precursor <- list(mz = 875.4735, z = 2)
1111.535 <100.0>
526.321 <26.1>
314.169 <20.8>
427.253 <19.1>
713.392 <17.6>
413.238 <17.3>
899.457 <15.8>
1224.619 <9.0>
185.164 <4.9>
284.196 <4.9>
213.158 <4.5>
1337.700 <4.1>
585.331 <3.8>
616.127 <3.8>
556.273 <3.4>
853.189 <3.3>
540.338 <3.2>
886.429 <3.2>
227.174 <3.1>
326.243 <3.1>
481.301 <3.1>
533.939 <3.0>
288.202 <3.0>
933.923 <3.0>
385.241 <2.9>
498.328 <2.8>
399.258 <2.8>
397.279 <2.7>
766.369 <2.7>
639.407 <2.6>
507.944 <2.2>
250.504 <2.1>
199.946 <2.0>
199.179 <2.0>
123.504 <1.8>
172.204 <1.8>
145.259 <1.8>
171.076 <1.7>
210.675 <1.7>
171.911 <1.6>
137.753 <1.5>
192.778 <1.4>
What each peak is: 288.202 [y2 +LR] | 585.331 [y5 +PAE] | 713.392 [y6 +Q] | 899.457 [y8 +AD] | 1111.535 [y10 +PD] | 556.273 [y10^2] | 1224.619 [y11 +I] | 1337.700 [y12 +L] | 213.158 [b2 +VI] | 284.196 [b3 +A] | 413.238 [b4 +E] | 526.321 [b5 +L] | 639.407 [b6 +I] | 185.164 [a2] | 385.241 [a4] | 498.328 [a5] | 199.179 [internal-LI-CO] | 227.174 [internal-LI] | 314.169 [internal-IAE] | 427.253 [internal-IAEL]
Sequences that fit:
  VIAELIPDADQPAELR (prob. 99%)
Elemental formula: C77H128N20O26
Matched intensity: 83%
Backbone bonds with an ion: 9 of 15
Protein: Ancillary SecYEG translocon subunit/Cell division coordinator CpoB TPR domain-containing protein (THSYN_14810, A0A2K8U947)
Position in protein: 121-136
Precursor neutral mass: 1748.932 Da

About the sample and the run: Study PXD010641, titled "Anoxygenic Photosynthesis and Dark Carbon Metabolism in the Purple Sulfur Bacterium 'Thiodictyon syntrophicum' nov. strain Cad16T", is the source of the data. Sample: Candidatus Thiodictyon syntrophicum str. Cad16. Sample conditions: strain: Cad16T; genome: GCA_002813775.1; material: cells from in situ dialysis bag culture; medium: autotrophic Pfennig's medium II; setting: Lake Cadagno chemocline, in situ. Proteins were cut into peptides with trypsin. MS instrument: Q Exactive | fragmentation: HCD.